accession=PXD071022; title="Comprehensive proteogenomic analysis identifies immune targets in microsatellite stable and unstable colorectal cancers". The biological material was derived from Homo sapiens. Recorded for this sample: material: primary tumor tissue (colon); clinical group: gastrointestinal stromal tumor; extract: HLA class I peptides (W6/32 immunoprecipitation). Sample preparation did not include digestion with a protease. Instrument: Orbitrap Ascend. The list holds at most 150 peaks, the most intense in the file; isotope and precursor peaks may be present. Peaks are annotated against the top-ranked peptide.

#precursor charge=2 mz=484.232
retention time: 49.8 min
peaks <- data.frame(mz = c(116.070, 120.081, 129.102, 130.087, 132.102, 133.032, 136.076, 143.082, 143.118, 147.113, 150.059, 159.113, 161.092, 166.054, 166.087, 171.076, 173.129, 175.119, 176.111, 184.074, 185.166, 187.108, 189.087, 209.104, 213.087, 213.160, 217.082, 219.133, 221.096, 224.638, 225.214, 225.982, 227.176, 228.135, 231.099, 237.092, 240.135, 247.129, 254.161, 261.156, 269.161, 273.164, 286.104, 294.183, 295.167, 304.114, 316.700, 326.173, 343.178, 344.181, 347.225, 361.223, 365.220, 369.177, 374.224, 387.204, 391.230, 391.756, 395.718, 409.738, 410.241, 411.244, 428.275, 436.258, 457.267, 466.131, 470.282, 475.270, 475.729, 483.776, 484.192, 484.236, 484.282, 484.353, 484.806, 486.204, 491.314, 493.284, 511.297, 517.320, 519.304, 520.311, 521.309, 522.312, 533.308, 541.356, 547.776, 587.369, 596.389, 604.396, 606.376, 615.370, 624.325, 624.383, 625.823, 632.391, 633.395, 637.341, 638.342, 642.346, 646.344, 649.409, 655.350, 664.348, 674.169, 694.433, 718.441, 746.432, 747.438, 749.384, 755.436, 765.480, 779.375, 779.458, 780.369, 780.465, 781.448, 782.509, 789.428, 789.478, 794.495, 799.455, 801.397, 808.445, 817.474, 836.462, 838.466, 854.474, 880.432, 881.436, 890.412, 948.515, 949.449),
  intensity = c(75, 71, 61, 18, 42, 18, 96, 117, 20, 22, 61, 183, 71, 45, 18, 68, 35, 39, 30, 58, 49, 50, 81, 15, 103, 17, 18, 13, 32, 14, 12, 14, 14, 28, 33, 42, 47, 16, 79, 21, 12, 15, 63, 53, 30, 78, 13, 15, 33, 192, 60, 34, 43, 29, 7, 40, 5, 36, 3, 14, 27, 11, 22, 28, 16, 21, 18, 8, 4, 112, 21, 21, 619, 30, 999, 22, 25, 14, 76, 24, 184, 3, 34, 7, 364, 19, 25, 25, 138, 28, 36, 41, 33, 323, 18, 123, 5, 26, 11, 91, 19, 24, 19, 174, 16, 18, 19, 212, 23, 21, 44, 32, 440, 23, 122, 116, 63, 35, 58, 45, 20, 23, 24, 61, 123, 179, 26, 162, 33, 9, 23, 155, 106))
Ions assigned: y1 +K (147.113), y2 +F (294.183), y3 +A (365.220), y4 +A (436.258), y5 +P (533.308), y6 +M (664.348), y7 +D (779.375), y8 +T (880.432), b2 +ST (189.087), b3 +D (304.114), y1-18 (129.102), y1-17 (130.087), b2-18 (171.076), b3-18 (286.104), a2 (161.092), precursor^2 (484.236), int(PAA) (240.135), int(PAAF) (387.204), Imm-F (120.081), y8+i (881.436)
Peptide matches:
1) STDMPAAFK | confident, 99%
Modified residues: none
Explained intensity: 20%
Backbone bonds with an ion: 8 of 8
Protein: RNA-binding region-containing protein 3 (RNPC3, Q96LT9)
Protein's organism: Homo sapiens
Measured neutral mass: 966.449 Da
Order not fixed by the main ion series: none